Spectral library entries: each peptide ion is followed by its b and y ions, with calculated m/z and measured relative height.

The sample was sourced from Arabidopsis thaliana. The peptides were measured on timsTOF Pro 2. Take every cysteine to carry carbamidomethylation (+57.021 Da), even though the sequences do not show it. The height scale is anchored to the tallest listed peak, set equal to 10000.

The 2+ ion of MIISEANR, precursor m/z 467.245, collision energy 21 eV
245.132 (rel. 3833) b2; 358.216 (rel. 3501) b3; 360.199 (rel. 2856) y3; 489.242 (rel. 2333) y4; 576.274 (rel. 3381) y5; 689.358 (rel. 10000) y6;
802.442 (rel. 2761) y7

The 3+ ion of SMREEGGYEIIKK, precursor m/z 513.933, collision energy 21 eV
275.208 (rel. 4973) y2; 388.292 (rel. 4434) y3; 425.755 (rel. 8755) y7++; 501.376 (rel. 5298) y4; 504.223 (rel. 3945) b4; 520.211 (rel. 10000) b9++;
630.419 (rel. 3027) y5; 633.266 (rel. 5786) b5; 690.288 (rel. 2542) b6; 747.309 (rel. 3567) b7; 850.503 (rel. 3459) y7; 910.372 (rel. 7998) b8;
1039.415 (rel. 1081) b9; 1265.583 (rel. 1946) b11

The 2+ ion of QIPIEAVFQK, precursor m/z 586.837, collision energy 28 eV
422.240 (rel. 10000) y3; 521.308 (rel. 7085) y4; 592.345 (rel. 6895) y5; 721.388 (rel. 4758) y6; 931.525 (rel. 8740) y8

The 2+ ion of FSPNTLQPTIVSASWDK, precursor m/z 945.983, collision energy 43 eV
448.219 (rel. 978) y3; 535.251 (rel. 2174) y4; 606.288 (rel. 5977) y5; 660.335 (rel. 8589) b6; 693.320 (rel. 7827) y6; 788.394 (rel. 10000) b7;
1103.573 (rel. 6089) y10; 1231.632 (rel. 5654) y11; 1445.763 (rel. 7500) y13

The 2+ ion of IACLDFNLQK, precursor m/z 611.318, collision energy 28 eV
275.171 (rel. 9575) y2; 345.159 (rel. 6606) b3; 502.298 (rel. 10000) y4; 649.367 (rel. 2788) y5; 764.394 (rel. 2727) y6; 877.478 (rel. 6729) y7;
1037.508 (rel. 3030) y8; 1108.546 (rel. 4060) y9

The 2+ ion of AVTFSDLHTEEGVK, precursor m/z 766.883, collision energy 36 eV
432.245 (rel. 10000) y4; 621.288 (rel. 8687) b6; 662.336 (rel. 9092) y6; 799.394 (rel. 4343) y7; 871.431 (rel. 4141) b8; 912.479 (rel. 6567) y8;
972.479 (rel. 8584) b9; 1027.505 (rel. 3030) y9; 1114.537 (rel. 5859) y10; 1287.585 (rel. 4749) b12

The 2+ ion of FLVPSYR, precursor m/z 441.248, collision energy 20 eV
261.160 (rel. 2734) b2; 360.228 (rel. 10000) b3; 425.214 (rel. 7134) y3; 522.267 (rel. 9531) y4; 621.336 (rel. 8335) y5; 734.420 (rel. 5532) y6

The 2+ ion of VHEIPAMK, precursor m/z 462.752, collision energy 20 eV
349.190 (rel. 6768) y3; 446.243 (rel. 4695) y4; 479.261 (rel. 10000) b4; 559.327 (rel. 7559) y5; 647.351 (rel. 3901) b6; 688.370 (rel. 8843) y6;
778.392 (rel. 3293) b7; 825.429 (rel. 6646) y7

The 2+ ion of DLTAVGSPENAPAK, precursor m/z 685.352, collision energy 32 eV
229.118 (rel. 704) b2; 386.240 (rel. 9014) y4; 401.203 (rel. 7466) b4; 500.271 (rel. 7744) b5; 500.283 (rel. 5562) y5; 557.293 (rel. 9507) b6;
726.378 (rel. 6479) y7; 813.410 (rel. 5142) y8; 870.420 (rel. 9438) b9; 870.432 (rel. 10000) y9; 969.500 (rel. 7959) y10; 1040.537 (rel. 4507) y11;
1141.585 (rel. 2183) y12